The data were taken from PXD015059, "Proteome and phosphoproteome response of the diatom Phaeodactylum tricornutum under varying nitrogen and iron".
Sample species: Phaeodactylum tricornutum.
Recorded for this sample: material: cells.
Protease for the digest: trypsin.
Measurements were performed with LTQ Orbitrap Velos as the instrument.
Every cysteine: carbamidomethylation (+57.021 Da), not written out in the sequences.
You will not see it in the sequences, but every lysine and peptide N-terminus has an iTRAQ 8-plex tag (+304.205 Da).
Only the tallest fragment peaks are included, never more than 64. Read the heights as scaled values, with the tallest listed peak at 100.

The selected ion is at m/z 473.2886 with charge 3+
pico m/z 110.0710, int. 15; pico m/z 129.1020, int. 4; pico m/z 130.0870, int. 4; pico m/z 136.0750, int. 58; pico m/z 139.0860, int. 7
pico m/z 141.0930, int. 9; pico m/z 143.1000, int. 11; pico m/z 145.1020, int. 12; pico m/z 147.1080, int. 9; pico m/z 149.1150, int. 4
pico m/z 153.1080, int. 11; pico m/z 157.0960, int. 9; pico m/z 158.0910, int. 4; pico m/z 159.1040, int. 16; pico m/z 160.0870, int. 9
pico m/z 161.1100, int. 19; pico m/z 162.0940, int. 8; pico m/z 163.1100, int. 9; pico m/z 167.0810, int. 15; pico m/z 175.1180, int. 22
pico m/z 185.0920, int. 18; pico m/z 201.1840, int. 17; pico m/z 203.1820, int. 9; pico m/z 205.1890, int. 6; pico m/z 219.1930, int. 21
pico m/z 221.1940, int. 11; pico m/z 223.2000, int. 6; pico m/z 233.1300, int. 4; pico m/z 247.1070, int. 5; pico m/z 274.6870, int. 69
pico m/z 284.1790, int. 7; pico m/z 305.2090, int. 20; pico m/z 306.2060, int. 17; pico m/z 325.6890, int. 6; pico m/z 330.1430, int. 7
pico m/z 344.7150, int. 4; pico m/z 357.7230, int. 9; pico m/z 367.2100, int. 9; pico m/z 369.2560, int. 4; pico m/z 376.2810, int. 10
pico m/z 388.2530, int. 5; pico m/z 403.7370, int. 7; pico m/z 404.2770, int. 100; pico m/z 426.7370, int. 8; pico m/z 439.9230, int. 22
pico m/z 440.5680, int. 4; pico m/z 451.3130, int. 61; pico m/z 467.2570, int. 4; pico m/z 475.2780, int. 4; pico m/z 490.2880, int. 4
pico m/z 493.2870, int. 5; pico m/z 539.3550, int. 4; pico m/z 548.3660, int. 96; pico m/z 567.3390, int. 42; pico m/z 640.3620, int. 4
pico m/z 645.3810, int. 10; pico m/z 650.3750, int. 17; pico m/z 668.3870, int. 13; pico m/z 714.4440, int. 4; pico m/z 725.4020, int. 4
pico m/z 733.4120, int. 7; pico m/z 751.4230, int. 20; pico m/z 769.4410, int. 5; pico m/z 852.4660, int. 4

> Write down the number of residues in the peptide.
The peptide is 7 residues long.

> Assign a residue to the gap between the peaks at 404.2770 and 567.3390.
Delta = 163.0620; match: tyrosine (Y) (residue mass 163.0633).

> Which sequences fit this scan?
VYTTTPK
How sure: firm
Lower-ranked matches: none

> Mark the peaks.
| m/z | ion |
|---|---|
| 451.31 | y1 +K |
| 548.37 | y2 +P |
| 274.69 | y2++ |
| 404.28 | b1 +V |
| 567.34 | b2 +Y |
| 668.39 | b3 +T |
| 650.38 | b3-H2O |
| 751.42 | b4-H2O |
| 852.47 | b5-H2O |
| 376.28 | a1 |
| 136.08 | Y immonium |
| 305.21 | tag ion |

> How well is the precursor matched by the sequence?
From the calculated m/z, 473.2885, an error of +0.1 ppm follows.

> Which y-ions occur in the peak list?
y1 and y2.

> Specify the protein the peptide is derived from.
Small ribosomal subunit protein uS12c (rps12, A0T0K4), residues 37 to 43.

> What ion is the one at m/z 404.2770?
m/z 404.2770 is due to b1, that is, the first residue (V), charge 1+.